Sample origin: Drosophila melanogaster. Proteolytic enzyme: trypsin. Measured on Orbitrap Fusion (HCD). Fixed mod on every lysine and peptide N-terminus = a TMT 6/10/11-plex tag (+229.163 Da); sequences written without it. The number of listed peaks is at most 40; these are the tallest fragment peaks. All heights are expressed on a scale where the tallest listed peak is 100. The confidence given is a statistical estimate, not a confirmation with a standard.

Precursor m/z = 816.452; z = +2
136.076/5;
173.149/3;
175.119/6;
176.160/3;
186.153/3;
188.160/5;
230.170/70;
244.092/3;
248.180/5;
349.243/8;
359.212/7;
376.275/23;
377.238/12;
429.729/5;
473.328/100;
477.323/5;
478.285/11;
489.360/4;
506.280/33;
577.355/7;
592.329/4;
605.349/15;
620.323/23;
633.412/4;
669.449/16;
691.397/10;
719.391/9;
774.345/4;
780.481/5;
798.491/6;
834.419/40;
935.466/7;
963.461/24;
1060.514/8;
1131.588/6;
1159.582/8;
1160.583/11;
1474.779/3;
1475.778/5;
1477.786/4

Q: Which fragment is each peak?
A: y1+ +K 376.275, y2+ +P 473.328, y4+ +PV 669.449, y5+ +E 798.491, b1+ +F 377.238, b2+ +E 506.280, b3+ +N 620.323, b4+ +V 719.391, b5+ +D 834.419, b6+ +E 963.461, b7+ +P 1060.514, b8+ +V 1159.582, y5-H2O+ 780.481, a1+ 349.243, a2+ 478.285, a3+ 592.329, a4+ 691.397, a6+ 935.466, a8+ 1131.588, internal-EN 244.092, intact tag 230.170, b8+ iso1 1160.583

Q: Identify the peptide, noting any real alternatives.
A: FENVDEPVPK [near certain, 99%]

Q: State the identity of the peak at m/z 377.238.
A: You are looking at b1+ at m/z 377.238, which corresponds to the first residue (F), charge 1+.